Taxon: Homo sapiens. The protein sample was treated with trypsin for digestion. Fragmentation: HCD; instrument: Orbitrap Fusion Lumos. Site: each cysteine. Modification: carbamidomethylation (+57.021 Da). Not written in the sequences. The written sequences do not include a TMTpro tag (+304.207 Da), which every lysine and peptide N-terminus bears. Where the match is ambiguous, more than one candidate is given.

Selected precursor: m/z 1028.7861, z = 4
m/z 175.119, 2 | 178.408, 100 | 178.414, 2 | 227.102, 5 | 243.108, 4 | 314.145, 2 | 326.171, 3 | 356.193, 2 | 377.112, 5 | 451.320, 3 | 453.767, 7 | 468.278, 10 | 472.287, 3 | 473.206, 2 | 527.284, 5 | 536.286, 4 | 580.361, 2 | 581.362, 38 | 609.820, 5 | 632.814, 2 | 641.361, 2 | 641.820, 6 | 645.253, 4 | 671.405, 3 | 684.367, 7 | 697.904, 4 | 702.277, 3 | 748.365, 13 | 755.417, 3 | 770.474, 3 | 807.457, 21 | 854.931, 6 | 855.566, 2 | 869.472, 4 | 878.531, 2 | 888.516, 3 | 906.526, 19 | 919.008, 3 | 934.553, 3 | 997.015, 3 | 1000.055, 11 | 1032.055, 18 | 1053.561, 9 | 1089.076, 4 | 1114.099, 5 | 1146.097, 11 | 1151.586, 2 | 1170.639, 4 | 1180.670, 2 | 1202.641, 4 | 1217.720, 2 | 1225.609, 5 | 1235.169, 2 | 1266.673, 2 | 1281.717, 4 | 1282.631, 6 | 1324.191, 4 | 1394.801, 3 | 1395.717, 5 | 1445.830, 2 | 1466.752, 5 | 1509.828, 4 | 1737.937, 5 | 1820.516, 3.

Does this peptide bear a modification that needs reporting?
Yes. Reportable: oxidation on M6 and oxidation on M28.

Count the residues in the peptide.
It has 31 residues.

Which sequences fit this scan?
YLPEVM[Oxidation]GDGLANQINNPEVEVDITKPDM[Oxidation]TIR
Match confidence: 0.99

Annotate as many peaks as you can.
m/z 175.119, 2 y1 | 178.408, 100 none | 178.414, 2 none | 227.102, 5 int PE | 243.108, 4 int NQ | 314.145, 2 int ANQ | 326.171, 3 int PEV | 356.193, 2 int NQI | 377.112, 5 int M[Oxidation]GDG | 451.320, 3 none | 453.767, 7 none | 468.278, 10 b1 | 472.287, 3 y4-CH4SO | 473.206, 2 int PEVM[Oxidation] | 527.284, 5 none | 536.286, 4 y4 | 580.361, 2 none | 581.362, 38 b2 | 609.820, 5 none | 632.814, 2 none | 641.361, 2 y8++ | 641.820, 6 none | 645.253, 4 int PEVM[Oxidation]GD | 671.405, 3 none | 684.367, 7 y6-CH4SO | 697.904, 4 y9++ | 702.277, 3 none | 748.365, 13 y6 | 755.417, 3 y10++ | 770.474, 3 none | 807.457, 21 b4 | 854.931, 6 none | 855.566, 2 none | 869.472, 4 y12++ | 878.531, 2 a5 | 888.516, 3 b5-H2O | 906.526, 19 b5 | 919.008, 3 y13++ | 934.553, 3 none | 997.015, 3 none | 1000.055, 11 y15-CH4SO++ | 1032.055, 18 y15++ | 1053.561, 9 b6 | 1089.076, 4 y16++ | 1114.099, 5 y17-CH4SO++ | 1146.097, 11 y17++ | 1151.586, 2 none | 1170.639, 4 y18-CH4SO++ | 1180.670, 2 y7 | 1202.641, 4 y18++ | 1217.720, 2 y8-CH4SO | 1225.609, 5 b8 | 1235.169, 2 none | 1266.673, 2 y19++ | 1281.717, 4 y8 | 1282.631, 6 b9 | 1324.191, 4 none | 1394.801, 3 y9 | 1395.717, 5 b10 | 1445.830, 2 y10-CH4SO | 1466.752, 5 b11 | 1509.828, 4 y10 | 1737.937, 5 y12 | 1820.516, 3 none.

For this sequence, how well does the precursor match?
Expected m/z 1028.7848; deviation +1.2 ppm.

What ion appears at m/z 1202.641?
The ion at m/z 1202.641 is y18++, corresponding to the last 18 residues (INNPEVEVDITKPDMTIR), charge 2+.